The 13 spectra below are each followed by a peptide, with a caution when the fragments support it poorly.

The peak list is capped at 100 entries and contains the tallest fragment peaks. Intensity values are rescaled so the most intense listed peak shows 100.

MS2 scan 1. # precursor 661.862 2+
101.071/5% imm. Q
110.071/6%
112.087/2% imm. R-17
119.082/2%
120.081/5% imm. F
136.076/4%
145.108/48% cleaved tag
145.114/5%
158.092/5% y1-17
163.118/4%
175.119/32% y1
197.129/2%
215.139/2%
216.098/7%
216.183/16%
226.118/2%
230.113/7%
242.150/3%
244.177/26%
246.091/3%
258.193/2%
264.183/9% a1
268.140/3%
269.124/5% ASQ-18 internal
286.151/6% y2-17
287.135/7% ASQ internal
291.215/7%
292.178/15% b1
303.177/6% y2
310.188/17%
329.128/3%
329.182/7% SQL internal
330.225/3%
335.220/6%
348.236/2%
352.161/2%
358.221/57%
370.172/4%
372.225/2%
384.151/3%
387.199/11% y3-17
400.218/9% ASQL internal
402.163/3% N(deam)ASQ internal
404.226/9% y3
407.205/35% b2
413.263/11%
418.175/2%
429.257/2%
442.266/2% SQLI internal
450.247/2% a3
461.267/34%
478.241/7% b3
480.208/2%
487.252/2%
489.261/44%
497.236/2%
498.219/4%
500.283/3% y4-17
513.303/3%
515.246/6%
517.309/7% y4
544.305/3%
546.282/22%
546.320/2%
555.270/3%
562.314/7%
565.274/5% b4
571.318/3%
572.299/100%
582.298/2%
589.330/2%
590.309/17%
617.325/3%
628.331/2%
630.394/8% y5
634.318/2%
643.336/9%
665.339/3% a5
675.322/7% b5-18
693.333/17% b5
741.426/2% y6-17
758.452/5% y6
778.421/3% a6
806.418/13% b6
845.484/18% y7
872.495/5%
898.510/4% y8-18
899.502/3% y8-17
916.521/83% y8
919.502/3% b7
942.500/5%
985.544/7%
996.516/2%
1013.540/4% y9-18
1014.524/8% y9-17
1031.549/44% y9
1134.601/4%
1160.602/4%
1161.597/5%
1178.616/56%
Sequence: (itraq4)-FN(deam)ASQLITQR (confidence 99%)

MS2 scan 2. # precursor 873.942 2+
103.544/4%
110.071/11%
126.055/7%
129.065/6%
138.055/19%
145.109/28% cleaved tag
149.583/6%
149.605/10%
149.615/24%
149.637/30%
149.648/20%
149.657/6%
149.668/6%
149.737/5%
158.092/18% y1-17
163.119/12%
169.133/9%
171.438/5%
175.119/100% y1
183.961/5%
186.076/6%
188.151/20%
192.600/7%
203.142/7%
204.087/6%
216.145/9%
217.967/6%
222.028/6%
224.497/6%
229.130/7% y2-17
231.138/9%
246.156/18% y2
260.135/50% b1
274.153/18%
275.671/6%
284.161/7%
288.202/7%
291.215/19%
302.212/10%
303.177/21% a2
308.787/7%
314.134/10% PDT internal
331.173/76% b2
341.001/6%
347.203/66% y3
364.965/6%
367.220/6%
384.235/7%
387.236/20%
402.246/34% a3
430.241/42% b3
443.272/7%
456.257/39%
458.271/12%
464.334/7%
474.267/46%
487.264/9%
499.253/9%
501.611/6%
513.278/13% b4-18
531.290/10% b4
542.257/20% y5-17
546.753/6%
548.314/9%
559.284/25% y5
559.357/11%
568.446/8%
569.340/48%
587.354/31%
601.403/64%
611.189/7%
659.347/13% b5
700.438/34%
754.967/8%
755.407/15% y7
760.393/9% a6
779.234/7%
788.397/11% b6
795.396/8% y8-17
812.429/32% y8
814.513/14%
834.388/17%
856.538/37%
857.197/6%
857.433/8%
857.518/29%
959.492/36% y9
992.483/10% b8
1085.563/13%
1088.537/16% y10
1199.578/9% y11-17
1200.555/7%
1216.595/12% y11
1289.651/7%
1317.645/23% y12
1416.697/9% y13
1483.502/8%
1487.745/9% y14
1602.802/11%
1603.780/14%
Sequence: (itraq4)-N(deam)AVTQEFGPVPDTAR (confidence 99%)

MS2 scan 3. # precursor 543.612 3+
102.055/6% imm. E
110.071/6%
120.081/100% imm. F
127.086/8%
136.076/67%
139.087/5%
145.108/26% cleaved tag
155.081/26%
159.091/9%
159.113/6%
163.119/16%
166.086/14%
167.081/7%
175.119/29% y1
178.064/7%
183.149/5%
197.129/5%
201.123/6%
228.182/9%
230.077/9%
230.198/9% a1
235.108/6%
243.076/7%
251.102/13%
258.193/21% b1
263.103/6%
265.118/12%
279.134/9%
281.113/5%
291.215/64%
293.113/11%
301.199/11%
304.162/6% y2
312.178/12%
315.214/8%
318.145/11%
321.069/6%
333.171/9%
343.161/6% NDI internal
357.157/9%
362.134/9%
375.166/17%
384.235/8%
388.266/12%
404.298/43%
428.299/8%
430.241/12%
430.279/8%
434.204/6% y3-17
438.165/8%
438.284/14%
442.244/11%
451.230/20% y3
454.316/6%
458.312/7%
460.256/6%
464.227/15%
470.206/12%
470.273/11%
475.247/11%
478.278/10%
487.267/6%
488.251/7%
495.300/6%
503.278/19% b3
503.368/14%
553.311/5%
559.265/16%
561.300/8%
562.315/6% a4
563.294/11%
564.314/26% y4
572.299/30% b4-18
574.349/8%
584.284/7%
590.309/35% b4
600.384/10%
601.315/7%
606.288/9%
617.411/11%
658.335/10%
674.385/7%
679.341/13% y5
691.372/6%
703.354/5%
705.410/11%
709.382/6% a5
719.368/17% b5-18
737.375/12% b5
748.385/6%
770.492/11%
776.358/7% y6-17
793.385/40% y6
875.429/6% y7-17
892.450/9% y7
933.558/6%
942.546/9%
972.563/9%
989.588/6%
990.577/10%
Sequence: (itraq4)-IMNSFVNDIFER (confidence 99%)

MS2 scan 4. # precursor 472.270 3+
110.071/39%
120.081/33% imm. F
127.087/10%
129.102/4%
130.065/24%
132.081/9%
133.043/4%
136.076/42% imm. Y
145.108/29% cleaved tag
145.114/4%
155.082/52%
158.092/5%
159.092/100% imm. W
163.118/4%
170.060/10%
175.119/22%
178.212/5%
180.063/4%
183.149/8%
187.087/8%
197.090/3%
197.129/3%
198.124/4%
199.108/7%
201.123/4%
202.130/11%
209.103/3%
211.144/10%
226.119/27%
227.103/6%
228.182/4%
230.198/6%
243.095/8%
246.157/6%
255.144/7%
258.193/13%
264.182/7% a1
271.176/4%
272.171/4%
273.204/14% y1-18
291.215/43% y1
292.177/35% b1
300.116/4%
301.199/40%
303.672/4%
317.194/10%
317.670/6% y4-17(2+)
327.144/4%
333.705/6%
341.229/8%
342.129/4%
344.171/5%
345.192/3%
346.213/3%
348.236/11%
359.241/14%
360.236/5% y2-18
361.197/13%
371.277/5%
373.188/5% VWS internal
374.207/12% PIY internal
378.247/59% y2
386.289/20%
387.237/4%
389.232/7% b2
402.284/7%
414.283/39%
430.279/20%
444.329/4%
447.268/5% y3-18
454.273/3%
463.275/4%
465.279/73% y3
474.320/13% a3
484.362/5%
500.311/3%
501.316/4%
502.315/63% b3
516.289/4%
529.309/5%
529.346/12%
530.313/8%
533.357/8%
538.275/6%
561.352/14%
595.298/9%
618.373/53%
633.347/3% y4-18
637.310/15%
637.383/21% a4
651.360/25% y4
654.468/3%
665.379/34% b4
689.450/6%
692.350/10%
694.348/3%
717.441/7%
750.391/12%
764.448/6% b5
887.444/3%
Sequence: (itraq4)-FPIYVWSSK(itraq4) (confidence 99%)

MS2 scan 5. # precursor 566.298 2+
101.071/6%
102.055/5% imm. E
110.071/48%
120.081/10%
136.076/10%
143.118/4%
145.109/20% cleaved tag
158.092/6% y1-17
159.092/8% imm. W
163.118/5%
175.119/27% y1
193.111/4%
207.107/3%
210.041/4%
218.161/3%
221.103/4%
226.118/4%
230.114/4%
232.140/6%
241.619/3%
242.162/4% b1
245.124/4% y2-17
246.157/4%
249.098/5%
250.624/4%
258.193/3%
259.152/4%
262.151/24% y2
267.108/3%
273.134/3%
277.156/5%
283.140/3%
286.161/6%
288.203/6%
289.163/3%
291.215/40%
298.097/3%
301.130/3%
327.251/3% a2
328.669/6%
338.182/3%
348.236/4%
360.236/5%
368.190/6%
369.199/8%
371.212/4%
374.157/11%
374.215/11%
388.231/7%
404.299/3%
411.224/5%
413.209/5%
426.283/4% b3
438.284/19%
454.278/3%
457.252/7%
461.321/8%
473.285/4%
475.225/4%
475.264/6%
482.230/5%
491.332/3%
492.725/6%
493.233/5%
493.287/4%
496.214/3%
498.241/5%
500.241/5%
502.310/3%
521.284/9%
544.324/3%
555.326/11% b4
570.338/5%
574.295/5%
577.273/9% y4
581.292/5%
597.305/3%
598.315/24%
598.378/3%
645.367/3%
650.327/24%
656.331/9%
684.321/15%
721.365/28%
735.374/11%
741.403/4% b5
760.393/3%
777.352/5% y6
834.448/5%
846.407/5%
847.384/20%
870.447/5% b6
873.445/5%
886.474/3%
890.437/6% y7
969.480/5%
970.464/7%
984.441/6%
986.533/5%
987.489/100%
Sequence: (itraq4)-PLAEWESR (confidence 90%)

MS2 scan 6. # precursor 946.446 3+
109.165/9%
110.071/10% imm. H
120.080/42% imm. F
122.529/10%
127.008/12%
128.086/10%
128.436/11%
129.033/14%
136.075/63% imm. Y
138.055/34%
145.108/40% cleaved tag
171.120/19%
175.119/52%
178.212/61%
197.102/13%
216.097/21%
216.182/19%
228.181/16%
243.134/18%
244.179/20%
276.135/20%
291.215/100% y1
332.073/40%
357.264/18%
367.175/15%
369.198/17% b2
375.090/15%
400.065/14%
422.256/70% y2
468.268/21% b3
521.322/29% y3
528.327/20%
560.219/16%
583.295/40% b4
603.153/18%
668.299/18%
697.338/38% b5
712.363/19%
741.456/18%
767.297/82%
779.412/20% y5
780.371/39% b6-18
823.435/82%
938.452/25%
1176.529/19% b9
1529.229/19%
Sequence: (itraq4)-HSVN(deam)NTYSQFQDEYSLEEVMK(itraq4) (confidence 80%); alternatively (itraq4)-HSVNN(deam)TYSQFQDEYSLEEVMK(itraq4) (confidence 10%)
The fragments leave the site open.

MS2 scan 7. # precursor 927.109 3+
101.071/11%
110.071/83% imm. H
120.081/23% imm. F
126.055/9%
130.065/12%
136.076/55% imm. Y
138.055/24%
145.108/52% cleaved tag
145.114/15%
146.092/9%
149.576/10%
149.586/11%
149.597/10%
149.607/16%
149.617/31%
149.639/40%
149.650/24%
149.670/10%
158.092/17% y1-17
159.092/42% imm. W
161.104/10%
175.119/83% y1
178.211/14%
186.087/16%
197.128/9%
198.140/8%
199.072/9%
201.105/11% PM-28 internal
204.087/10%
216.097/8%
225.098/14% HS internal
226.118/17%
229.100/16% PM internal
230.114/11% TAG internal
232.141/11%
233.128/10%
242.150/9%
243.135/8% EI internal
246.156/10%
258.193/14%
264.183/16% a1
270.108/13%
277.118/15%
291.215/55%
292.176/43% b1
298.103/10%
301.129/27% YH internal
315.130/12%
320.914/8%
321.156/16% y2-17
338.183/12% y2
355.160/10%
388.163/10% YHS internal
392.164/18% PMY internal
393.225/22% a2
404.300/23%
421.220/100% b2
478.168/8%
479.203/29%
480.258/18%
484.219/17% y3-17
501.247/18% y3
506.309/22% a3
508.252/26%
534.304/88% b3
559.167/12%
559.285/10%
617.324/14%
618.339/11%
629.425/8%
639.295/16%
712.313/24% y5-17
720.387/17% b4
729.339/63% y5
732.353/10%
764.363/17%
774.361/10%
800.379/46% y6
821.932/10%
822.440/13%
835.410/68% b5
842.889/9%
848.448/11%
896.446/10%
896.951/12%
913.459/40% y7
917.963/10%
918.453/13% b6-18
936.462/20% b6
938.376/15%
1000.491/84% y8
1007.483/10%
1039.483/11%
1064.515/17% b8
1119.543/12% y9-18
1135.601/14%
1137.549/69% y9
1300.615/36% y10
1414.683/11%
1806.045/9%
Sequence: (itraq4)-FEIWDTAGQ(deam)ERYHSLAPMYYR picked at isotope +1 (confidence 60%); alternatively (itraq4)-FEIWDTAGQERYHSLAPMYYR picked at isotope +2 (confidence 30%)
Deamidation and a 13C precursor both add about 1 Da.

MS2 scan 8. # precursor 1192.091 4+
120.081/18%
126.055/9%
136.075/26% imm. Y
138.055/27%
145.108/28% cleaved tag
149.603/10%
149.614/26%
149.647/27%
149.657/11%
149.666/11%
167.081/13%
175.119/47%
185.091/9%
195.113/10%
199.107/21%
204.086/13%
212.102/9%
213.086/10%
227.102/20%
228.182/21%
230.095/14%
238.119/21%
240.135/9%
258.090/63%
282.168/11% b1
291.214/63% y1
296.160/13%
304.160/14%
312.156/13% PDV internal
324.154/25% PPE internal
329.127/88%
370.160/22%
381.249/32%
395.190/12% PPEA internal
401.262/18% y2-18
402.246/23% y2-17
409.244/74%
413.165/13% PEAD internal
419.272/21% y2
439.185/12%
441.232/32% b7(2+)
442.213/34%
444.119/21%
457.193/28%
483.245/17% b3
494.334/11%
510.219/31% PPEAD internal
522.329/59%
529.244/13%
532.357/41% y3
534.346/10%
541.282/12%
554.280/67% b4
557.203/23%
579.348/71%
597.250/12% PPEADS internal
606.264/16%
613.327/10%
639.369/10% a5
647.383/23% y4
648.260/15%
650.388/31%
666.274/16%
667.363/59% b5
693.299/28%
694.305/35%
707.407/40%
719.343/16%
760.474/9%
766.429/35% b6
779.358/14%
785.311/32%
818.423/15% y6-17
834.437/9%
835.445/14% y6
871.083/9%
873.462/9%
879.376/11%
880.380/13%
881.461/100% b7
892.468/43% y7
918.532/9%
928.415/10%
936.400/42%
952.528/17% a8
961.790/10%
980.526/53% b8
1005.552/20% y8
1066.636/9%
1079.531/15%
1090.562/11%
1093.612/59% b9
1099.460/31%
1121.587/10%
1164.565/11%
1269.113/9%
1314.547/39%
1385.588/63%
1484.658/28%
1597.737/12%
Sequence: (itraq4)-HSNALVDVLPPEADSSIMMLTSDQK(itraq4)PDVMYADIGGMDIQK(itraq4) picked at isotope +1 (confidence 50%); alternatively (itraq4)-HSNALVDVLPPEADSSIMMLTSDQ(deam)K(itraq4)PDVMYADIGGMDIQK(itraq4) (confidence 35%)
Deamidation and a 13C precursor both add about 1 Da.

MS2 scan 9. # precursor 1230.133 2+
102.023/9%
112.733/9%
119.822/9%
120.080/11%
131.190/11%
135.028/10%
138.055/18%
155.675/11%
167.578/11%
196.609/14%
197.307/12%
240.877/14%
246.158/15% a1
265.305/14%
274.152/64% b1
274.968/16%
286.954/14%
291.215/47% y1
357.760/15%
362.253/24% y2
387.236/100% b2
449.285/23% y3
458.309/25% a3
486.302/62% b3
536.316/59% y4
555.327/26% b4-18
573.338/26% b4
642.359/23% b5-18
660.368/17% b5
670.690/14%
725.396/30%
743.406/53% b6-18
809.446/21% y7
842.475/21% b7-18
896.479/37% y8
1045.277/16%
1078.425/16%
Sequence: (itraq4)-ELVSSTVSGAQEMVSSSVSSAK(itraq4) picked at isotope +1 (confidence 99%)

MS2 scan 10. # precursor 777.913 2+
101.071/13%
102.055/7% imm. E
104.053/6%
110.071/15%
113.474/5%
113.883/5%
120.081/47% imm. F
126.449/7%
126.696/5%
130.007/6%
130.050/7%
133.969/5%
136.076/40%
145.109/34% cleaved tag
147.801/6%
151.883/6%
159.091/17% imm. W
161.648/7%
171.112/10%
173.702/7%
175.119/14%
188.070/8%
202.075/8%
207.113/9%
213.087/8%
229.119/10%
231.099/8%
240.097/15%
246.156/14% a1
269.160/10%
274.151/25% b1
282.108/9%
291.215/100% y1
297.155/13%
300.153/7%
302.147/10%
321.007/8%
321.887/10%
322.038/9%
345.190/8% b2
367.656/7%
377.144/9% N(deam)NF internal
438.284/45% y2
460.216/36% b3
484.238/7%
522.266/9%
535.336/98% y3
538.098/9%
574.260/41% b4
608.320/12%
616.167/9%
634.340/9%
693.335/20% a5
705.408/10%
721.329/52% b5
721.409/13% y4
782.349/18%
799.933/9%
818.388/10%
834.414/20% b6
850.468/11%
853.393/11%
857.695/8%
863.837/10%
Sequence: (itraq4)-EAN(deam)NFLWPFK(itraq4) (confidence 98%)

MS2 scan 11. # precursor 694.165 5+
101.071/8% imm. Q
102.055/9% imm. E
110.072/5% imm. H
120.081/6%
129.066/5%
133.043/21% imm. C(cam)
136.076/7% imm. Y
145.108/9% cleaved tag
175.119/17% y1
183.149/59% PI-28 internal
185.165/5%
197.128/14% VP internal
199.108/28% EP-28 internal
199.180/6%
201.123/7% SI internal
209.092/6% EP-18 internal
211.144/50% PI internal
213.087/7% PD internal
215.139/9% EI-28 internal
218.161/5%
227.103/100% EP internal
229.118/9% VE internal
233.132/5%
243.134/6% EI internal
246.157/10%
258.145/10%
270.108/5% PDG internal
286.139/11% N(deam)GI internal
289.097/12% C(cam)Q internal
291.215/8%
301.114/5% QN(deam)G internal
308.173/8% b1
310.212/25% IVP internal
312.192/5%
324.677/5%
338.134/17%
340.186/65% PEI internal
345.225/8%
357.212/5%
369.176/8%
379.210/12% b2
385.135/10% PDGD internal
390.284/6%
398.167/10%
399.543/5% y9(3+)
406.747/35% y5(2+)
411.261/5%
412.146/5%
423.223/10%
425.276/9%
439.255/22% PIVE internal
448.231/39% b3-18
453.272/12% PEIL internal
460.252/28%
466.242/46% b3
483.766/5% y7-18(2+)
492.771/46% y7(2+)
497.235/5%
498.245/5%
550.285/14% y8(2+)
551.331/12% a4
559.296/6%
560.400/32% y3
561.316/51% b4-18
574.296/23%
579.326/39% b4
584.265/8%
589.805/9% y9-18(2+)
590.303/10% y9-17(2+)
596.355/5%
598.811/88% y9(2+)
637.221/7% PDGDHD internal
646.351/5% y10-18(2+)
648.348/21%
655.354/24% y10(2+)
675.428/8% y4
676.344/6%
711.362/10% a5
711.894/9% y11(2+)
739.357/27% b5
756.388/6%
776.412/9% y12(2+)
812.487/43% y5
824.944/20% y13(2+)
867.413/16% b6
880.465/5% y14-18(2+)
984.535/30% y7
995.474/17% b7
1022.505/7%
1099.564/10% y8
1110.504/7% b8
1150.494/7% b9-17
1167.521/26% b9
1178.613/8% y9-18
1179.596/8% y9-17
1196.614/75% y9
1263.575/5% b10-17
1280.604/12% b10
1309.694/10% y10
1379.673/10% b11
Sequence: (itraq4)-YASIC(cam)QQN(deam)GIVPIVEPEILPDGDHDLK(itraq4)R picked at isotope +1 (confidence 90%)

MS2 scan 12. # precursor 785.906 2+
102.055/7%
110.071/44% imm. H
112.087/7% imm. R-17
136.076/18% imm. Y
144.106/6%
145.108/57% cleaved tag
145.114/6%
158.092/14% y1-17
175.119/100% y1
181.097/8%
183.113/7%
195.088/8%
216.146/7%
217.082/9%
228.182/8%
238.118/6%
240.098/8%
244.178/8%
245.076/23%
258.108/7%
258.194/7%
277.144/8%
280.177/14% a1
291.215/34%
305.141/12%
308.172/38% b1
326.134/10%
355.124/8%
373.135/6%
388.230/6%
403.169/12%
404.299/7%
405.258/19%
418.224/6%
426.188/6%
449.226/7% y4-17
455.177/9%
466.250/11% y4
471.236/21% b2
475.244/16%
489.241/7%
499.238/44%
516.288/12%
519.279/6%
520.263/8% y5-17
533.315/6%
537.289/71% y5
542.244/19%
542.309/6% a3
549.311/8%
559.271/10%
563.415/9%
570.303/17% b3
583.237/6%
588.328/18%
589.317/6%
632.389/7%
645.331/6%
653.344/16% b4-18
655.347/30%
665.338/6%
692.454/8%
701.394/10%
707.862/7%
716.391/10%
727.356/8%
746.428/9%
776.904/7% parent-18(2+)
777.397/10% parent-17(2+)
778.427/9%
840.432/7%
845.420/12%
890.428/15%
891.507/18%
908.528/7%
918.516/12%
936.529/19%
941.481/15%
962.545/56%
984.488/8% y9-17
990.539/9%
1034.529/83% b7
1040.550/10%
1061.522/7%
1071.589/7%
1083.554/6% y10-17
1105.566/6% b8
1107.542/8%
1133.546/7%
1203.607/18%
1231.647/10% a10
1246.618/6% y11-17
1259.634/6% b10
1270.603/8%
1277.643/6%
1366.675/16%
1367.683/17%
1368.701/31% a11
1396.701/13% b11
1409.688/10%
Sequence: (itraq4)-YYVTIIDAPGHR and a sodium ion in place of a proton (+21.982 Da), position not fixed by the fragments (confidence 90%)

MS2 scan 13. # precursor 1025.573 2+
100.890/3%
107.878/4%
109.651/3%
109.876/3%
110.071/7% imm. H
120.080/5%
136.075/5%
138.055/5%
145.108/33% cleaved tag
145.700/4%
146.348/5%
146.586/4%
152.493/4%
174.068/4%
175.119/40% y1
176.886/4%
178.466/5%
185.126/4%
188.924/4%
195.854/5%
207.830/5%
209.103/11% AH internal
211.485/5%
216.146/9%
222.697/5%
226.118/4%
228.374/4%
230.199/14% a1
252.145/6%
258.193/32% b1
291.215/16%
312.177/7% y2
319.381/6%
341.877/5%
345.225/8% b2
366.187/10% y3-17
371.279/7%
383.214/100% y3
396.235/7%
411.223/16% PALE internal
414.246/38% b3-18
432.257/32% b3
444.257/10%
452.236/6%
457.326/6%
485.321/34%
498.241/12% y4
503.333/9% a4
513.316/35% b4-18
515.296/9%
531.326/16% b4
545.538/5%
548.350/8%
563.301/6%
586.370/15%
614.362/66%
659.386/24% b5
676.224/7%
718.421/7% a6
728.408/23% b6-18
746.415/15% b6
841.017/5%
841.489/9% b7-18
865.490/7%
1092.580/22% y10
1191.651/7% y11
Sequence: (itraq4)-ISSVQSIVPALEIAN(deam)AHR (confidence 99%)

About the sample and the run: The sample originates from Mus musculus. Recorded for this sample: material: sperm; itraq mix: Cmtm4 knockout and wild type. Cleaved with trypsin. Data were collected on Q Exactive.